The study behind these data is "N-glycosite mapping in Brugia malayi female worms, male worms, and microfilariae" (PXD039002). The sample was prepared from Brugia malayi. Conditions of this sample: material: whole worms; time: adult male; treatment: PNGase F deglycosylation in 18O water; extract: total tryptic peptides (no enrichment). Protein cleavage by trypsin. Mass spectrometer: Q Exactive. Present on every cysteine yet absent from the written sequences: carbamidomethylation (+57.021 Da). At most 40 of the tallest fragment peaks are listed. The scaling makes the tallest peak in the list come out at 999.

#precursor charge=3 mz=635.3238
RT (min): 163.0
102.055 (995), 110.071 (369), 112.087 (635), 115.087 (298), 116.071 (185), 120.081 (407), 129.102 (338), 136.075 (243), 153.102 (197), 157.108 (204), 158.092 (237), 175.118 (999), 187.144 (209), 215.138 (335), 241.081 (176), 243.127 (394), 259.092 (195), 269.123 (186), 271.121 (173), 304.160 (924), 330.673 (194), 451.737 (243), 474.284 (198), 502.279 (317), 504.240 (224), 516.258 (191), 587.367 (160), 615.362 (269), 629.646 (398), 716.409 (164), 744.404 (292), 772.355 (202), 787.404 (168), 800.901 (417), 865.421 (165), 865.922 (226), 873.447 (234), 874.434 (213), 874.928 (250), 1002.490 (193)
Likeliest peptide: RMTLLEEELERAEER
Certainty: 99%
Modifications: none
Formula: C78H134N24O29S
Error: +1.4 ppm
Intensity explained: 81%
Cleavages seen: 10 of 14
Species: Brugia malayi
Residues whose order the peaks leave open: M2-L4, L9-E10, A12-E13
Identified fragments:
102.055 (995) = imm. E, 110.071 (369) = ?, 112.087 (635) = imm. R-NH3, 115.087 (298) = ?, 116.071 (185) = ?, 120.081 (407) = ?, 129.102 (338) = ?, 136.075 (243) = ?, 153.102 (197) = ?, 157.108 (204) = y1-H2O, 158.092 (237) = y1-NH3, 175.118 (999) = y1, 187.144 (209) = int(TL-CO), 215.138 (335) = int(TL), 241.081 (176) = int(EE-H2O), 243.127 (394) = b4-NH3(2+), 259.092 (195) = int(EE), 269.123 (186) = ?, 271.121 (173) = b2-NH3, 304.160 (924) = y2, 330.673 (194) = y5(2+), 451.737 (243) = y7(2+), 474.284 (198) = a4, 502.279 (317) = b4, 504.240 (224) = y4, 516.258 (191) = y8(2+), 587.367 (160) = a5, 615.362 (269) = b5, 629.646 (398) = precursor-NH3(3+), 716.409 (164) = a6, 744.404 (292) = b6, 772.355 (202) = y6-NH3, 787.404 (168) = ?, 800.901 (417) = b13(2+), 865.421 (165) = b14(2+), 865.922 (226) = y14-NH3(2+), 873.447 (234) = b7, 874.434 (213) = y14(2+), 874.928 (250) = y14(2+) iso1, 1002.490 (193) = b8